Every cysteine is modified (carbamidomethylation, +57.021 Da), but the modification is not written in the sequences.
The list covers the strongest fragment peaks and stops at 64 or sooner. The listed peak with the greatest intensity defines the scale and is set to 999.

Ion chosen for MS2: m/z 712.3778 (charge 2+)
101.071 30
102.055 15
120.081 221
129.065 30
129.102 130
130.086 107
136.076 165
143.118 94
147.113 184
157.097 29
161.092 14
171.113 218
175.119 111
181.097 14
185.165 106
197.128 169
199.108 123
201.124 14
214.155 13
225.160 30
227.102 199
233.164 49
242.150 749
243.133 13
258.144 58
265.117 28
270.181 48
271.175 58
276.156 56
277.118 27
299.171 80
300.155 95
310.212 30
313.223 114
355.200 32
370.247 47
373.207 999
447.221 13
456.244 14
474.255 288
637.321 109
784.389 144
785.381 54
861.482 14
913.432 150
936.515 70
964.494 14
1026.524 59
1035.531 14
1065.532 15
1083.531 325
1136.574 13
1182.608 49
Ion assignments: 147.113 [y1 +K], 276.156 [y2 +E], 373.207 [y3 +P], 474.255 [y4 +T], 637.321 [y5 +Y], 784.389 [y6 +F], 913.432 [y7 +E], 1026.524 [y8 +L], 1083.531 [y9 +G], 1182.608 [y10 +V], 129.065 [b2 +AG], 242.150 [b3 +L], 129.102 [y1-18], 130.086 [y1-17], 258.144 [y2-18], 355.200 [y3-18], 456.244 [y4-18], 1065.532 [y9-18], 101.071 [a2], 214.155 [a3], 143.118 [internal-GL-28], 157.097 [internal-VG], 171.113 [internal-GL], 181.097 [internal-TP-18], 199.108 [internal-TP], 227.102 [internal-PE], 243.133 [internal-LE], 265.117 [internal-YT], 270.181 [internal-GLV], 277.118 [internal-EF], 300.155 [internal-GLE], 447.221 [internal-GLEF], 102.055 [imm. E], 120.081 [imm. F], 136.076 [imm. Y]
Proposed sequence: AGLVGLEFYTPEK
Posterior probability: 0.99
PTMs: none
Elemental formula: C67H102N14O20
Monoisotopic mass: 1422.7395 Da
Precursor mass error: +1.1 ppm
Matched intensity: 83%
Cleavages seen: 11 of 12
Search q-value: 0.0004
Taxon: Leishmania mexicana
Residues whose order the peaks leave open: A1-G2

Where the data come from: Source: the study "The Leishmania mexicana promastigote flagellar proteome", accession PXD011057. The biological material was derived from Leishmania mexicana MHOM/GT/2001/U1103. Calcium shock and shearing, sucrose gradient centrifugation, 1% octylglucoside soluble/insoluble split; SDS-PAGE lanes cut into eight gel slices, TCEP/iodoacetamide, PNGase F deglycosylation, trypsin digestion, C18 desalting; Ultimate 3000 RSLCnano coupled to Q Exactive Orbitrap. Recorded for this sample: run type: fraction series; time: promastigote stage; material: deflagellated cell bodies; extract: detergent-soluble (1% octylglucoside supernatant); fraction: gel slice 3. The protease here was trypsin. These spectra were measured on Q Exactive.